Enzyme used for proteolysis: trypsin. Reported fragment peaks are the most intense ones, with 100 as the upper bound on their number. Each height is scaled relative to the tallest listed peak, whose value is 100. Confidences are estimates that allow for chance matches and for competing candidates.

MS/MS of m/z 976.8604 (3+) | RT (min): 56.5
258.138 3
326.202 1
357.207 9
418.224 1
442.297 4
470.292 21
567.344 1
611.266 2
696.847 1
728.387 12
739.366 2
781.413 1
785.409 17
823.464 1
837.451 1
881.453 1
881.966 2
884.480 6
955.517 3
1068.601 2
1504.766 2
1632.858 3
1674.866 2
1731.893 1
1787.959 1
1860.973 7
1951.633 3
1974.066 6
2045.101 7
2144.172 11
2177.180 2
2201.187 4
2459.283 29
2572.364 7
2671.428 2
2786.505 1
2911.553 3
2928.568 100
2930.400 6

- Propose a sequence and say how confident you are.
  SGIVLPGQAQEKPQQAEVIAVGPGGVVDGK
Reliability: 99%

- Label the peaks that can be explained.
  [(418.224, "y4"), (728.387, "y8"), (785.409, "y9"), (884.480, "y10"), (955.517, "y11"), (1068.601, "y12"), (2177.180, "y22"), (2459.283, "y25"), (2572.364, "y26"), (2671.428, "y27"), (357.207, "b4"), (470.292, "b5"), (567.344, "b6"), (823.464, "b9"), (781.413, "b15 2+"), (1632.858, "b16"), (881.453, "b17 2+"), (1860.973, "b18"), (1974.066, "b19"), (2045.101, "b20"), (2144.172, "b21"), (2201.187, "b22"), (442.297, "a5"), (2928.568, "parent")]

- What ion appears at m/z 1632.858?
  The annotation at m/z 1632.858 is b16, which stands for the first 16 residues (SGIVLPGQAQEKPQQA), charge 1+.